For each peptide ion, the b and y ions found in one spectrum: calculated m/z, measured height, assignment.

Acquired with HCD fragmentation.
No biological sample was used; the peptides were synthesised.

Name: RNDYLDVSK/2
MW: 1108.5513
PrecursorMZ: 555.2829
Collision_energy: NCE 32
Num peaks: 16
147.113 240 y1
234.145 430 y2
271.151 10 b2
331.666 20 b5^2
333.213 230 y3
386.178 150 b3
389.180 20 b6^2
448.240 40 y4
482.230 30 b8^2
549.242 120 b4
561.324 10 y5
662.326 80 b5
724.388 30 y6
777.353 999 b6
876.421 230 b7
963.453 110 b8

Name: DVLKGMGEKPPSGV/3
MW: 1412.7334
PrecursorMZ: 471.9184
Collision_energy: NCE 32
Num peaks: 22
118.086 519 y1
175.108 370 y2
215.103 529 b2
262.140 40 y3
328.187 70 b3
359.193 110 y4
456.245 999 y5
513.303 130 b5
528.281 80 b10^2
543.784 509 y11^2
584.340 200 y6
600.326 509 y12^2
620.324 240 b12^2
644.344 40 b6
648.834 50 b13^2
649.860 80 y13^2
713.383 40 y7
770.404 170 y8
830.408 20 b8
901.445 40 y9
958.466 310 y10
1086.561 20 y11

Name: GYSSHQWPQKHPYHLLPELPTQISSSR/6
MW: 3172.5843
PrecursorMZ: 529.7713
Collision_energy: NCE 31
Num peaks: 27
175.119 100 y1
218.611 30 y4^2
221.092 60 b2
262.151 50 y2
275.153 30 y5^2
349.183 220 y3
436.215 999 y4
438.233 80 y8^2
494.775 20 y9^2
549.299 569 y5
578.603 90 b14^3
607.822 30 y11^2
616.297 160 b15^3
653.992 180 b16^3
677.358 150 y6
686.343 40 b17^3
729.357 280 b18^3
767.052 60 b19^3
778.405 40 y7
798.871 30 b13^2
846.353 50 b7
867.400 70 b14^2
875.458 60 y8
923.942 80 b15^2
971.487 20 b25^3
980.484 280 b16^2
1093.532 70 b18^2

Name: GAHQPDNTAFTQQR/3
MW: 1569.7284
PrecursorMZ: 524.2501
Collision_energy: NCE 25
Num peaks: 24
175.119 20 y1
266.125 30 b3
266.646 50 y4^2
303.178 50 y2
303.635 10 b6^2
340.180 180 y5^2
360.657 20 b7^2
375.698 20 y6^2
394.183 80 b4
411.180 250 b8^2
426.222 20 y7^2
431.236 150 y3
446.699 150 b9^2
520.233 30 b10^2
532.284 450 y4
570.757 20 b11^2
606.263 40 b6
679.352 999 y5
720.306 80 b7
750.389 210 y6
821.354 80 b8
851.437 20 y7
892.391 120 b9
1039.459 20 b10